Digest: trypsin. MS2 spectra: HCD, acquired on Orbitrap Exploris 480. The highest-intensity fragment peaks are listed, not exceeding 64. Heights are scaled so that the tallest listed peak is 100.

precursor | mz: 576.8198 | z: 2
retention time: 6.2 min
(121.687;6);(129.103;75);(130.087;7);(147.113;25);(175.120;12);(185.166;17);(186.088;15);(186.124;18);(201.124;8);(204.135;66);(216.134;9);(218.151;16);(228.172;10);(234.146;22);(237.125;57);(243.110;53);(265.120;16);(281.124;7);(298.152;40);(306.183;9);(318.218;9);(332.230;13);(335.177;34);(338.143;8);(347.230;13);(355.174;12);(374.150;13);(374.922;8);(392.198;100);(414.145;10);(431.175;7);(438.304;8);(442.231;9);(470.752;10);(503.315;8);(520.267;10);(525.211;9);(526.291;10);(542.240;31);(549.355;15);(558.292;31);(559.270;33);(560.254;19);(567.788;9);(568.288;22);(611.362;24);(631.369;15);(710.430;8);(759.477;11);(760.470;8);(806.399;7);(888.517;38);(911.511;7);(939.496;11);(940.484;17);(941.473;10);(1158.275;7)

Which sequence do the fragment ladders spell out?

The precursor, m/z 576.8198 with charge state 2+, has neutral mass 1151.625 Da.

Here is the y series, read from the C-terminus and starting from water plus a proton (19.018):
y1 147.113: +128.095 = K
y2 234.146: +87.033 = S
y3 347.230: +113.084 = L/I
y? 503.315: +156.085 = a gap that fits R, or G + V (order open)
y? 631.369: +128.054 = Q
y? 759.477: +128.108 = K
y? 888.517: +129.040 = E
Final y -> MH+: 264.12 = a gap that fits T + Y (order open)

b ladder as read from the N-terminus, with a proton (1.007) as the base:
b2 265.120: +264.113 = a gap that fits T + Y (order open)
b? 806.399: +541.279 = a gap, not read here
Beyond the last b ion, up to the whole peptide (MH+, less water): 328.22 = a gap, not read here

Sequence with mass gaps: (264.113 Da)EKQ(156.085 Da)LSK. Leu and Ile weigh the same, so both are written L.

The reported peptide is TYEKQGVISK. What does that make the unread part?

264.113 Da is TY, whose residues add up to 264.111.
156.085 Da is GV, whose residues add up to 156.090.
Whole peptide: calculated 1151.619 Da, measured 1151.625.

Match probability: 0.99
Marked peaks:
147.113 → y1
234.146 → y2
347.230 → y3
503.315 → y5
631.369 → y6
759.477 → y7
888.517 → y8
526.291 → y9(2+)
265.120 → b2
806.399 → b7
129.103 → y1-H2O
130.087 → y1-NH3
216.134 → y2-H2O
237.125 → a2